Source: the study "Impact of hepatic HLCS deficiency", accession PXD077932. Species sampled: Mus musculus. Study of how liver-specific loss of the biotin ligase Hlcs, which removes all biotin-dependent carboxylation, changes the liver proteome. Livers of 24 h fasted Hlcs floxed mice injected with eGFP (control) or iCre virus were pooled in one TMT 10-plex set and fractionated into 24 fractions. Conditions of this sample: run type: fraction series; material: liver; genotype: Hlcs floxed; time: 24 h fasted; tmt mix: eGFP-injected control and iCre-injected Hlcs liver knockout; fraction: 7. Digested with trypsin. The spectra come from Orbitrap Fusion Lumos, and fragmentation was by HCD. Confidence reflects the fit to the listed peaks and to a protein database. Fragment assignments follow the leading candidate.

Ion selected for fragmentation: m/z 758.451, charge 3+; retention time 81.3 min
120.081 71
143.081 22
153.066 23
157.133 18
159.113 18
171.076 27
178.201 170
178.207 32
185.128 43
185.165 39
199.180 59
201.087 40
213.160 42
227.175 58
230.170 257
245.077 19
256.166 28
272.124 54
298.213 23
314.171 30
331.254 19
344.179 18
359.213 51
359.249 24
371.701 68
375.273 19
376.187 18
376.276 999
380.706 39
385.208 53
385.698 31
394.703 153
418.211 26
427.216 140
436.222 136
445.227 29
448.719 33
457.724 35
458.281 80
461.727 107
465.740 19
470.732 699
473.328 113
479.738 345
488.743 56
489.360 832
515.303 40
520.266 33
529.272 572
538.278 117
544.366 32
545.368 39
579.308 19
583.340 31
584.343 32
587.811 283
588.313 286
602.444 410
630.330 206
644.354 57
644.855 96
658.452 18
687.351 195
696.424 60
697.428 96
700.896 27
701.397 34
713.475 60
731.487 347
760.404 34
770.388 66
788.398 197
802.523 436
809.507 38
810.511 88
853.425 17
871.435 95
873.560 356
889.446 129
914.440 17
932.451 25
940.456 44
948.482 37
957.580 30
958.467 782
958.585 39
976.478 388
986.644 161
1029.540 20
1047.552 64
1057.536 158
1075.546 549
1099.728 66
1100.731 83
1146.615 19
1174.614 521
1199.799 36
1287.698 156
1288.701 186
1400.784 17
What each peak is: y1 +K[TMT6plex] at 376.276; y2 +L at 489.360; y3 +L at 602.444; y4 +E at 731.487; y5 +A at 802.523; y6 +A at 873.560; y7 +I at 986.644; y8 +I at 1099.728; b1 +[TMT6plex]-E at 359.213; b2 +V at 458.281; b3 +G at 515.303; b4 +D at 630.330; b5 +G at 687.351; b6 +T at 788.398; b7 +T at 889.446; b8 +S at 976.478; b9 +V at 1075.546; b10 +V at 1174.614; b11 +I at 1287.698; b12 +I at 1400.784; y1-17 at 359.249; y4-18 at 713.475; b6-18 at 770.388; b7-18 at 871.435; b8-18 at 958.467; b9-18 at 1057.536; a6 at 760.404; a8 at 948.482; a9 at 1047.552; a10 at 1146.615; AA internal at 143.081; IA-28 internal at 157.133; IA internal at 185.128; VI-28 internal at 185.165; II-28 internal at 199.180; AE internal at 201.087; VI internal at 213.160; II internal at 227.175; IAA internal at 256.166; VGD internal at 272.124; IIA internal at 298.213; AEL internal at 314.171; IAAE internal at 385.208; tag ion at 230.170; y8 13C at 1100.731; b11 13C at 1288.701
Hits:
  [TMT6plex]-EVGDGTTSVVIIAAELLK[TMT6plex]	secure
Mods: a TMT 6/10/11-plex tag on the N-terminus and a TMT 6/10/11-plex tag on K18
Elemental formula: C96[13C]8H179N21[15N]2O32
Cleavages seen: 17 of 17
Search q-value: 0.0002
Protein: T-complex protein 1 subunit alpha (Tcp1, P11983)
Organism: Mus musculus